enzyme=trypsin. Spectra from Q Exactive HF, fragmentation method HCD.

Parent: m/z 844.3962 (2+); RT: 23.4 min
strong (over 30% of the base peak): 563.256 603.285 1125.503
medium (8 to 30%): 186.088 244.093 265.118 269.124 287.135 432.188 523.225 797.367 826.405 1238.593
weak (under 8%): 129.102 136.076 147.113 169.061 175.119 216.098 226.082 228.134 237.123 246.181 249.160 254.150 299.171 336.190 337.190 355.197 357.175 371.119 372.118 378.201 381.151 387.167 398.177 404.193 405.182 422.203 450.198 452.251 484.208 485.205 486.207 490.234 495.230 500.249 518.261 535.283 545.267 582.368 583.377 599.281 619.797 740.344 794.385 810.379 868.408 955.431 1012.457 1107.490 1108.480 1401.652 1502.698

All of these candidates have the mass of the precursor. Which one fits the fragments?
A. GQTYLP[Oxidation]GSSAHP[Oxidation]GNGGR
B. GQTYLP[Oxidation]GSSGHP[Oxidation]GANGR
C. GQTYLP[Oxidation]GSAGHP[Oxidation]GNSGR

C fits best. Matched ions (b and y): 13 for A, 13 for B and 17 for C.

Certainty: probable
Fragment ions: 175.12 [y1]; 490.23 [y5]; 603.29 [y6]; 740.34 [y7]; 797.37 [y8]; 868.41 [y9]; 955.43 [y10]; 1012.46 [y11]; 1125.50 [y12]; 563.26 [y12^2]; 1238.59 [y13]; 619.80 [y13^2]; 1401.65 [y14]; 1502.70 [y15]; 186.09 [b2]; 287.14 [b3]; 450.20 [b4]; 1107.49 [y12-18]; 1108.48 [y12-17]; 169.06 [b2-17]; 269.12 [b3-18]; 432.19 [b4-18]; 545.27 [b5-18]; 422.20 [a4]; 216.10 [internal GSA]; 237.12 [internal TY-28]; 265.12 [internal TY]; 378.20 [internal TYL]; 523.23 [internal P[Oxidation]GSAGH]; 136.08 [immonium Y]